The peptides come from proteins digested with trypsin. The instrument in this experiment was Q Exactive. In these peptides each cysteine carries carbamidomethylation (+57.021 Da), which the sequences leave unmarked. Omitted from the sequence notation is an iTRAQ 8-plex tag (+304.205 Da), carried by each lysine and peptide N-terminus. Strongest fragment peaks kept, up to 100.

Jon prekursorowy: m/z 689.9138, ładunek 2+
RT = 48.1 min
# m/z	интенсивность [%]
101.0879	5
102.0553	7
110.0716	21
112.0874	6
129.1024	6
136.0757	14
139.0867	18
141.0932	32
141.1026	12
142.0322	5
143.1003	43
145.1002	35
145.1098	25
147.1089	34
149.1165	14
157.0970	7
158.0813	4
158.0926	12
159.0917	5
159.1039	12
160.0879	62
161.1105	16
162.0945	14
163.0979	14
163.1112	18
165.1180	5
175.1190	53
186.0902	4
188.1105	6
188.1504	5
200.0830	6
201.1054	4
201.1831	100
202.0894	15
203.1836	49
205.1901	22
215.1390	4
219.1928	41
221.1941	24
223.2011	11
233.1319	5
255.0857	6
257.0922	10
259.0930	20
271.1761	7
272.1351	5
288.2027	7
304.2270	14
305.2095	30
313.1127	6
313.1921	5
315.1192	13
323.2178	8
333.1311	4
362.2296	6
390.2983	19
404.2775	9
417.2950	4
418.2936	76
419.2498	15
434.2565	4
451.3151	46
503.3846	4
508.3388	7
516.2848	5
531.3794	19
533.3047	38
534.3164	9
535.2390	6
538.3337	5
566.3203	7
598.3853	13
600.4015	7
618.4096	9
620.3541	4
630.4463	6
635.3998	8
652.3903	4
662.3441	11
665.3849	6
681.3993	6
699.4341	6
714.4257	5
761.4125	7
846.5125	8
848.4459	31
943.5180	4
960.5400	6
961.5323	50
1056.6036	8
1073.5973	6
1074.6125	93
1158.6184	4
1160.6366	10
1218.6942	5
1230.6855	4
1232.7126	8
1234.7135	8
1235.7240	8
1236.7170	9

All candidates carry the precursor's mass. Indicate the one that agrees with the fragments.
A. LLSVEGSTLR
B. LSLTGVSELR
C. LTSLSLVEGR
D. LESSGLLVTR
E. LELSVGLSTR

The answer is A. Per candidate, the matched b and y ions number 11 for A, 6 for B, 3 for C, 3 for D and 5 for E.

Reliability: secure
Peak labels: 175.1190 -> y1 | 288.2027 -> y2 | 533.3047 -> y5 | 662.3441 -> y6 | 761.4125 -> y7 | 848.4459 -> y8 | 961.5323 -> y9 | 418.2936 -> b1 | 531.3794 -> b2 | 618.4096 -> b3 | 846.5125 -> b5 | 158.0926 -> y1-NH3 | 271.1761 -> y2-NH3 | 516.2848 -> y5-NH3 | 943.5180 -> y9-H2O | 600.4015 -> b3-H2O | 1073.5973 -> b8-H2O | 390.2983 -> a1 | 503.3846 -> a2 | 681.3993 -> parent-NH3++ | 102.0553 -> E immonium | 112.0874 -> R-NH3 immonium | 305.2095 -> whole tag